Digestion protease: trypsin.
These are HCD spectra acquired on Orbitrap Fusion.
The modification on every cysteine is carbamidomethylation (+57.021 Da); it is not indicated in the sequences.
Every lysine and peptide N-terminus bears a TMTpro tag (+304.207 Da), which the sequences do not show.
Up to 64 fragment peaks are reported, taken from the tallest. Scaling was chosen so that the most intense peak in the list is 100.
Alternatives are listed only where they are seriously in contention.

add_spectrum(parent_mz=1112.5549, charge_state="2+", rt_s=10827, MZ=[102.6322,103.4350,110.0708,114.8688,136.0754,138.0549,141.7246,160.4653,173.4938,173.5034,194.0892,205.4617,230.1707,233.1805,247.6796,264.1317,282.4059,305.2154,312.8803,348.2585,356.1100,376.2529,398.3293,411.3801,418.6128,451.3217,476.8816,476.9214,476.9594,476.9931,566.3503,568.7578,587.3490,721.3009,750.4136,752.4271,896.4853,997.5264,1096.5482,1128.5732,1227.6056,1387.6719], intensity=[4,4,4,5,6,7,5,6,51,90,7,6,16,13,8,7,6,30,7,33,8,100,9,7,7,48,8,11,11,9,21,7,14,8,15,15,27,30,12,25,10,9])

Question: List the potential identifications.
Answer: APNYSCVMTGSWDK, almost certain, 99%

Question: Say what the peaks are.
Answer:
m/z 136.0754: imm Y
m/z 305.2154: tag ion
m/z 348.2585: a1
m/z 376.2529: b1
m/z 451.3217: y1
m/z 566.3503: y2
m/z 587.3490: b3
m/z 721.3009: int(PNYSCV)
m/z 750.4136: b4
m/z 752.4271: y3
m/z 896.4853: y5
m/z 997.5264: y6
m/z 1096.5482: b7
m/z 1128.5732: y7
m/z 1387.6719: y9

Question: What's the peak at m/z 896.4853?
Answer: That peak, m/z 896.4853, is y5: the last 5 residues (GSWDK), charge 1+.

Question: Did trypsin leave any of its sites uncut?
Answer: No site was missed.